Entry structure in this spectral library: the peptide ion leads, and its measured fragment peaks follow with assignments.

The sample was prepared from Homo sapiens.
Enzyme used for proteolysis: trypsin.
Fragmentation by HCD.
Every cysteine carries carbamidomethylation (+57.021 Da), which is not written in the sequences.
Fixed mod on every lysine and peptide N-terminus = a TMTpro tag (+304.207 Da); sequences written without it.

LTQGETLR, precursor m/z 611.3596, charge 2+
```text
    (112.087,37) = immonium R-NH3
    (116.071,41)
    (117.843,39)
    (117.954,45)
    (118.512,23)
    (156.113,29)
    (158.092,79) = y1-NH3
    (175.119,408) = y1
    (187.071,22)
    (187.144,62)
    (215.139,47)
    (230.113,39)
    (230.171,43)
    (233.182,30)
    (271.176,61) = y2-NH3
    (287.135,28) = int. TQG
    (288.203,64) = y2
    (305.216,70) = whole tag
    (372.223,40) = y3-NH3
    (389.250,170) = y3
    (390.305,59) = a1
    (399.149,24)
    (416.177,36) = int. TQGE
    (418.300,138) = b1
    (519.346,71) = b2
    (575.314,67) = y5
    (589.347,34)
    (602.358,28) = prec-H2O(2+)
    (647.405,93) = b3
    (686.346,31) = y6-NH3
    (703.371,47) = y6
    (704.430,90) = b4
    (787.390,29) = y7-NH3
    (804.418,149) = y7
    (805.485,24)
    (833.469,154) = b5
    (890.487,24)
    (906.526,25) = a6
    (916.506,50) = b6-H2O
    (917.502,67)
    (934.517,115) = b6
    (974.530,23)
    (989.539,48)
    (992.546,68)
    (999.528,25)
    (1015.548,26)
    (1016.549,64)
    (1017.549,64)
    (1020.551,29)
    (1021.558,31)
    (1022.567,43)
    (1042.557,58)
    (1043.551,153)
    (1047.562,94)
    (1049.567,84)
    (1059.577,303)
    (1060.574,842)
    (1061.573,999)
    (1064.584,440)
    (1065.586,465)
    (1066.590,510)
    (1088.571,35)
    (1089.571,51)
    (1091.575,52)
```
Confidence in the match: very strong

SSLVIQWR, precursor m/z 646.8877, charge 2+
```text
    (110.071,243)
    (112.087,75) = immonium R-NH3
    (112.899,44)
    (120.081,213)
    (158.092,77) = y1-NH3
    (159.092,126) = immonium W
    (162.925,48)
    (175.119,379) = y1
    (183.673,43)
    (208.051,43)
    (227.753,188)
    (230.172,151)
    (234.715,47)
    (242.150,70)
    (272.134,71)
    (305.217,102) = whole tag
    (314.193,55)
    (361.197,122) = y2
    (376.255,51)
    (393.247,41)
    (418.299,70)
    (420.243,141)
    (451.321,158)
    (454.218,64)
    (473.284,72)
    (475.320,43)
    (491.294,53)
    (533.328,178)
    (548.337,104)
    (582.325,47)
    (592.365,195) = b3
    (604.402,53)
    (616.384,54)
    (632.398,187)
    (661.456,412)
    (691.431,273) = b4
    (803.443,51)
    (804.513,84) = b5
    (820.453,67)
    (901.522,98) = y7
    (932.580,64) = b6
    (1063.600,77)
    (1115.598,88)
    (1118.598,61)
    (1119.606,86)
    (1120.613,129)
    (1121.589,70)
    (1130.614,103)
    (1131.610,322)
    (1132.606,360)
    (1133.612,424)
    (1135.628,575)
    (1136.635,788)
    (1137.636,999)
    (1162.613,57)
    (1164.629,62)
```
Confidence in the match: very strong

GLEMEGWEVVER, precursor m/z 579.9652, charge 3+
```text
    (110.071,98)
    (116.071,44)
    (120.081,37)
    (136.076,68)
    (143.118,81)
    (158.092,42) = y1-NH3
    (159.091,851) = immonium W
    (170.060,73)
    (171.113,51)
    (175.119,403) = y1
    (183.113,47)
    (187.086,91)
    (201.123,170) = int. EV-CO
    (216.113,115) = int. GW-CO
    (229.118,118) = int. EV
    (230.171,119)
    (233.095,45) = int. EM-CO
    (233.180,56)
    (244.108,156) = int. GW
    (261.090,62) = int. EM
    (269.124,62)
    (286.138,36)
    (287.135,89) = y2-NH3
    (304.161,112) = y2
    (305.216,135) = whole tag
    (316.129,50) = int. WE
    (323.226,176)
    (362.237,193) = b1
    (373.150,85) = int. EGW
    (386.202,56) = y3-NH3
    (390.305,95)
    (403.230,218) = y3
    (418.300,226)
    (423.287,45)
    (447.326,108) = a2
    (451.281,194)
    (451.322,121)
    (475.321,357) = b2
    (502.298,392) = y4
    (549.342,71)
    (552.328,143)
    (562.353,231)
    (576.368,146) = a3
    (602.420,76)
    (604.363,999) = b3
    (613.329,104) = y5-H2O
    (631.339,513) = y5
    (673.457,123)
    (707.408,65) = a4
    (735.403,268) = b4
    (817.418,128) = y6
    (818.421,129) = y6 isotope
    (834.473,102)
    (836.466,77)
    (864.445,120) = b5
    (874.440,323) = y7
    (875.443,376)
    (921.467,174) = b6
    (922.470,189) = b6 isotope
    (985.469,35) = y8-H2O
    (986.475,65)
    (1003.482,87) = y8
    (1004.485,125)
    (1135.521,35)
```
Confidence in the match: very strong

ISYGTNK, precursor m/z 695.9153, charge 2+
```text
    (136.075,36) = immonium Y
    (136.744,35)
    (227.752,44)
    (230.170,413)
    (232.178,104)
    (233.179,188)
    (248.194,42)
    (304.232,47)
    (305.215,680) = whole tag
    (388.288,199)
    (390.304,582) = a1
    (418.299,962) = b1
    (451.320,405) = y1
    (477.335,50) = a2
    (487.320,77) = b2-H2O
    (505.331,440) = b2
    (548.338,37) = y2-NH3
    (565.362,355) = y2
    (640.398,143) = a3
    (650.383,104) = b3-H2O
    (663.898,75)
    (666.410,239) = y3
    (668.394,261) = b3
    (686.907,49) = prec-H2O(2+)
    (723.431,625) = y4
    (725.417,212) = b4
    (798.463,75) = a5
    (808.451,36) = b5-H2O
    (812.390,73)
    (813.389,91)
    (816.400,45)
    (817.402,78)
    (826.461,209) = b5
    (886.494,334) = y5
    (912.505,50) = a6
    (940.505,237) = b6
    (955.515,96) = y6-H2O
    (956.507,53) = y6-NH3
    (957.523,45)
    (958.515,155)
    (973.526,889) = y6
    (998.507,44)
    (1086.610,190)
    (1143.634,34)
    (1158.645,74)
    (1159.646,90)
    (1161.652,146)
    (1170.655,45)
    (1171.661,52)
    (1187.668,35)
    (1194.661,36)
    (1200.656,51)
    (1211.670,63)
    (1212.664,173)
    (1215.675,78)
    (1216.677,103)
    (1217.676,116)
    (1218.679,129)
    (1228.691,211)
    (1229.683,712)
    (1230.682,999)
    (1233.692,583)
    (1234.694,650)
    (1235.697,702)
```
Confidence in the match: very strong

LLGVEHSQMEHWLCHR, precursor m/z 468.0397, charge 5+
```text
    (110.071,885) = immonium H
    (120.081,157)
    (124.009,38)
    (157.097,91) = int. GV
    (159.091,271) = immonium W
    (159.552,39)
    (175.087,48)
    (175.119,176) = y1
    (193.799,38)
    (194.454,42)
    (195.657,50)
    (197.129,62)
    (216.097,49) = int. SQ
    (221.103,78)
    (225.097,52) = int. HS
    (227.746,85)
    (234.124,81)
    (239.113,48) = int. EH-CO
    (245.093,50)
    (249.098,105) = int. EH-H2O
    (262.118,74)
    (267.109,112) = int. EH
    (295.996,42)
    (305.215,537) = whole tag
    (313.898,42)
    (321.563,39)
    (390.303,228) = a1
    (417.297,59)
    (418.300,999) = b1
    (425.261,51)
    (440.284,161)
    (451.321,168)
    (454.717,79) = y6(2+)
    (461.305,40)
    (464.185,48)
    (472.208,219) = y3
    (501.884,50)
    (507.558,97) = y11(3+)
    (518.217,50)
    (583.593,42) = y13(3+)
    (585.294,375) = y4
    (595.230,55)
    (602.603,147) = y14(3+)
    (613.239,79)
    (638.291,62)
    (640.279,53) = y9-NH3(2+)
    (674.435,85)
    (675.436,224)
    (683.793,41) = y10-NH3(2+)
    (692.302,236) = y10(2+)
    (752.328,50) = y11-NH3(2+)
    (760.833,96) = y11(2+)
    (771.369,419) = y5
    (816.853,51) = y12-NH3(2+)
    (825.354,85) = y12(2+)
    (832.493,64)
    (898.371,78)
    (908.432,103) = y6
    (1325.938,43)
```
Confidence in the match: very strong